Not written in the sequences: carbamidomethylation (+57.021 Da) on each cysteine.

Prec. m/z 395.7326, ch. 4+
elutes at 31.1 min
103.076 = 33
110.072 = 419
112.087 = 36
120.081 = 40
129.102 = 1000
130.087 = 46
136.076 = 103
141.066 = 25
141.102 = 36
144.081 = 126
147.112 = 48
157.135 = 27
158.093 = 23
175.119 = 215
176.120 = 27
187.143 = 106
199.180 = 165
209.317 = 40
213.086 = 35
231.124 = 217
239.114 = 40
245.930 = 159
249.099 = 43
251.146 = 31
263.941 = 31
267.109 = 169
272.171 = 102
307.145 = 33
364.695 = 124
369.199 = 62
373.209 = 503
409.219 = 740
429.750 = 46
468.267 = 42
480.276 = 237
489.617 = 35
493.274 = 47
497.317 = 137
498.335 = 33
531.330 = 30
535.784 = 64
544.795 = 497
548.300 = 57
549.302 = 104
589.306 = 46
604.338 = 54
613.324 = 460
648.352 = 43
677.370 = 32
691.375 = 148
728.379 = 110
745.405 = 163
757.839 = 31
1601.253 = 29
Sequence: IIKHETLPYGRPR, probability 99%
PTMs: none | Precursor error: +1.2 ppm | Share of listed intensity explained: 62% | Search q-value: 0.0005 | Source protein: Ectonucleotide pyrophosphatase/phosphodiesterase family member 1 (ENPP1, P22413) | Measured neutral mass: 1578.901 Da | Residues the ladder does not order: Y9-R11
Peak labels: y(1) = 175.119, y(2) = 272.171, y(5) = 648.352, y(6) = 745.405, y(6)^2 = 373.209, y(7)^2 = 429.750, y(8)^2 = 480.276, y(9)^2 = 544.795, y(10)^2 = 613.324, y(10)^3 = 409.219, y(11)^2 = 677.370, y(12)^3 = 489.617, y(1)-NH3 = 158.093, y(4)-NH3 = 468.267, y(6)-NH3 = 728.379, y(6)-NH3^2 = 364.695, y(9)-H2O^2 = 535.784, b(5)-NH3 = 604.338, a(2) = 199.180, internal HE-CO = 239.114, internal HE-H2O = 249.099, internal HE = 267.109, imm(H) = 110.072, imm(R-NH3) = 112.087, imm(Y) = 136.076, y(1) 13C = 176.120

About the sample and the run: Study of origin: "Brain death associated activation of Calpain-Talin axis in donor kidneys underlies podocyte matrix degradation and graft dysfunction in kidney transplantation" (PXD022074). Source organism: Homo sapiens. Sample details: run type: fraction series; material: kidney cortex biopsy, pooled; fraction: gel slice 06. The digesting enzyme was trypsin. Acquired on Q Exactive HF.